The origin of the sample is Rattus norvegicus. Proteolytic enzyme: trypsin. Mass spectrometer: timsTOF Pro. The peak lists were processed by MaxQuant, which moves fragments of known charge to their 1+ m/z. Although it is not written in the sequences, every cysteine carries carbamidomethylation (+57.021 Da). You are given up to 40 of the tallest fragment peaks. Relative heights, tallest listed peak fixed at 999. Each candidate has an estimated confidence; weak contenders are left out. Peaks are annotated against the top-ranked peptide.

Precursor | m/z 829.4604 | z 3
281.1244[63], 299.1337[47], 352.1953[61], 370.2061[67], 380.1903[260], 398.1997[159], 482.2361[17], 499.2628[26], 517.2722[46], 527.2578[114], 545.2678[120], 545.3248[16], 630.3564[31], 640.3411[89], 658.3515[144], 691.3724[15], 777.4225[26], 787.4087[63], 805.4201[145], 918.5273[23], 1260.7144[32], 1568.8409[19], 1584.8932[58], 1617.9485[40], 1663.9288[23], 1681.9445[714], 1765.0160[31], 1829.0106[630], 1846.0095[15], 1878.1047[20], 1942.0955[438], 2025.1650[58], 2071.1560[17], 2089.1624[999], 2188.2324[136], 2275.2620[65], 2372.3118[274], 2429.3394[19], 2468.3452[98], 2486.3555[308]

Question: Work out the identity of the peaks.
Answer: 281.1244 = b4-H2O | 299.1337 = b4 | 370.2061 = a5 | 380.1903 = b5-H2O | 398.1997 = b5 | 517.2722 = a6 | 527.2578 = b6-H2O | 545.2678 = b6 | 545.3248 = y5 | 630.3564 = a7 | 640.3411 = b7-H2O | 658.3515 = b7 | 691.3724 = internal PSVFIF | 777.4225 = a8 | 787.4087 = b8-H2O | 805.4201 = b8 | 918.5273 = y8 | 1260.7144 = y11 | 1568.8409 = b15 | 1584.8932 = y14 | 1617.9485 = y15-CH4SO | 1765.0160 = y16-CH4SO | 1829.0106 = y16 | 1878.1047 = y17-CH4SO | 1942.0955 = y17 | 2025.1650 = y18-CH4SO | 2071.1560 = y18-H2O | 2089.1624 = y18 | 2188.2324 = y19 | 2275.2620 = y20 | 2372.3118 = y21 | 2429.3394 = y22 | 2486.3555 = p

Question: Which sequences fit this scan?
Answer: GGPSVFIFPPNIKDVLM[Oxidation]ISLTPK, almost certain